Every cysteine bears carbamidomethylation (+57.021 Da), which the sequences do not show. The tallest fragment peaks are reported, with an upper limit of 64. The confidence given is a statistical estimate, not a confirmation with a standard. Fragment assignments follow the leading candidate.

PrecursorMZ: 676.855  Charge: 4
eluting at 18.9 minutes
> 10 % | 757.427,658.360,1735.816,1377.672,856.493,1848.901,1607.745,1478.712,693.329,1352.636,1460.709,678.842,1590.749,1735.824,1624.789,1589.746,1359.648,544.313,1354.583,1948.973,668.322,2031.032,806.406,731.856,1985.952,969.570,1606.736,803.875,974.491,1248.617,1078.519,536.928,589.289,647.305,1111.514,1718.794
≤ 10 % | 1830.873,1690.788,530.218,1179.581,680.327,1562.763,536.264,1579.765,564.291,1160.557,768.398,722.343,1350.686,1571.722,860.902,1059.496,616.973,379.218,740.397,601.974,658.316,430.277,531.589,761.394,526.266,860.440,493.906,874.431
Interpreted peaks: 379.218 y7^2; 430.277 y4; 544.313 y5; 589.289 b11^2; 616.973 b17^3; 658.360 y6; 680.327 b13-H2O^2; 740.397 y7-NH3; 757.427 y7; 806.406 b23^3; 856.493 y8; 969.570 y9; 974.491 b18^2; 1078.519 b10; 1160.557 b11-NH3; 1248.617 b12; 1359.648 b13-H2O; 1377.672 b13; 1460.709 b14-H2O; 1478.712 b14; 1579.765 a15; 1589.746 b15-H2O; 1590.749 b15-NH3; 1607.745 b15; 1718.794 b16-NH3; 1735.824 b16; 1830.873 b17-H2O; 1848.901 b17
Best candidate: QAEQGKHDAIVAETEQLVVNNAALR (confidence 99%)
Modifications: none
Matched intensity: 58%
Bond coverage: 13 of 24
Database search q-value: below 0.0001

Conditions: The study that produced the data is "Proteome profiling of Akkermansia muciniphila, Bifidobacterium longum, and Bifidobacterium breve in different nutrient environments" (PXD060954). Sample origin: Akkermansia muciniphila ATCC BAA-835. Recorded for this sample: strain: ATCC BAA-835; treatment: monoculture; medium: BHI base medium; material: cell pellet; time: 24 h. Digestion: trypsin. Measured on timsTOF Pro.